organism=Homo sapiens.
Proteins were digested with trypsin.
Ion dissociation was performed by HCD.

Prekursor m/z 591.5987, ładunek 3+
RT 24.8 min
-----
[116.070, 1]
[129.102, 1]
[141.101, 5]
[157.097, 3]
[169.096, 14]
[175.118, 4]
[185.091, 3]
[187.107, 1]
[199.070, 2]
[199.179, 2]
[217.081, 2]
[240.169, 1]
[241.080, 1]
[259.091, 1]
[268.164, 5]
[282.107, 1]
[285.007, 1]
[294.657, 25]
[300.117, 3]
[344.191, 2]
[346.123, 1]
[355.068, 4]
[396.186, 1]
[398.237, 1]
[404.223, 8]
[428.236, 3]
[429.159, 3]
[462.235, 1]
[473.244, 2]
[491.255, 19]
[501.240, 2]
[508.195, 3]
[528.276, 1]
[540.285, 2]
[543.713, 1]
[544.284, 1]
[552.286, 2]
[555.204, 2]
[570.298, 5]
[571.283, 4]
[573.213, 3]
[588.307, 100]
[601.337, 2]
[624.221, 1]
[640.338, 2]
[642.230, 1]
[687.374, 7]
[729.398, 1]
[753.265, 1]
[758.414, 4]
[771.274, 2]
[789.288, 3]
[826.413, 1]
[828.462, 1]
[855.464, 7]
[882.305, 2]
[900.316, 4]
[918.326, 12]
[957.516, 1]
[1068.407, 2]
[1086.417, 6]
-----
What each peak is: {"y6": 588.307, "y6++": 294.657, "y5": 491.255, "int(PA)": 169.096, "b9": 918.326, "y4": 404.223, "y9": 855.464, "y7": 687.374, "b11": 1086.417, "int(PAV)": 268.164, "int(PA-CO)": 141.101, "y6-H2O": 570.298, "y1": 175.118, "y8": 758.414, "b9-H2O": 900.316, "y6-NH3": 571.283, "b8": 789.288, "b2": 185.091, "b3": 300.117, "b4": 429.159, "y9++": 428.236, "b6": 573.213, "a2": 157.097, "b11-H2O": 1068.407, "b6-H2O": 555.204, "int(SE-H2O)": 199.070, "y5-H2O": 473.244, "int(SE)": 217.081, "y7++": 344.191, "b8-H2O": 771.274, "b3-H2O": 282.107, "int(EE)": 259.091, "int(SEE)": 346.123, "int(EE-H2O)": 241.080, "b7-H2O": 642.230}
First choice: PSDEGSSEEPAVPSGTAR, 99%
Mods: none | Molecular formula: C71H113N21O32 | Intensity explained: 87% | Protein match: Rho GTPase-activating protein 36 (ARHGAP36, Q6ZRI8) | Protein positions: 492-509